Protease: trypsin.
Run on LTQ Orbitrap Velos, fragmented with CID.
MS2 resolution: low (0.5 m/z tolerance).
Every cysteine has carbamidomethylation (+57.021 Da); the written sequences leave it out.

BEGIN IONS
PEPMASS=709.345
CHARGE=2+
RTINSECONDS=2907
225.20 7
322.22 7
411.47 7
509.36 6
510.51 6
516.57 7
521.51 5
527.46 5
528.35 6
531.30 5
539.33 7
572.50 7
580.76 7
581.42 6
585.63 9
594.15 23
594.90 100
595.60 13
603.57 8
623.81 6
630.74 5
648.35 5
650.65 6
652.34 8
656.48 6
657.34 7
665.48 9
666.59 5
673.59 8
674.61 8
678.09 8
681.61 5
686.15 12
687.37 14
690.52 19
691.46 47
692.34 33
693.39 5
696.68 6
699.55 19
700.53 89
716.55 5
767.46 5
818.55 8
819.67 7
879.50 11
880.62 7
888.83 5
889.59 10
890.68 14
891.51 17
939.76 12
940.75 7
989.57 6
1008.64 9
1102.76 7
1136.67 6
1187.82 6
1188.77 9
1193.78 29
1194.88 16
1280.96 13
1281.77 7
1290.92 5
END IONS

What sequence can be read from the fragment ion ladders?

From precursor m/z 709.345 and charge 2+, the neutral mass comes to 1416.675 Da.

y series | from C-terminus | start H2O + H+ (19.018):
y ion 516.57: +497.55 = a stretch that the mass alone does not identify
y ion 603.57: +87.00 = S
y ion 716.55: +112.98 = L/I
y ion 879.50: +162.95 = Y
y ion 1008.64: +129.14 = E
y ion 1136.67: +128.03 = K/Q
y ion 1193.78: +57.11 = G
y ion 1280.96: +87.18 = S
From the last y ion up to MH+: 136.72 = H

Beginning at a proton (1.007), read the b ions from the N-terminus:
b2 225.20: +224.19 = tentatively H + S, order unknown
b ion 539.33: +314.13 = tentatively K/Q + W, order unknown

Together the steps give HSG(K/Q)EYLS[497.55], with each open stretch written as its mass. L stands for leucine or isoleucine, which have the same mass.

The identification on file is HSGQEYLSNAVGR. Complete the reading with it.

Gap 497.55 -> NAVGR (497.271)
Its calculated mass is 1416.675 Da, and the precursor gives 1416.675.

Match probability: 99%
Fragment matches:
mz,ion
225.20,b2+
516.57,y5+
521.51,b5-H2O+
539.33,b5+
594.15,b11++
603.57,y6+
699.55,y7-NH3+
700.53,precursor-H2O++
716.55,y7+
879.50,y8+
880.62,y8+ isotope
1008.64,y9+
1136.67,y10+
1193.78,y11+
1194.88,y11+ isotope
1280.96,y12+
1281.77,y12+ isotope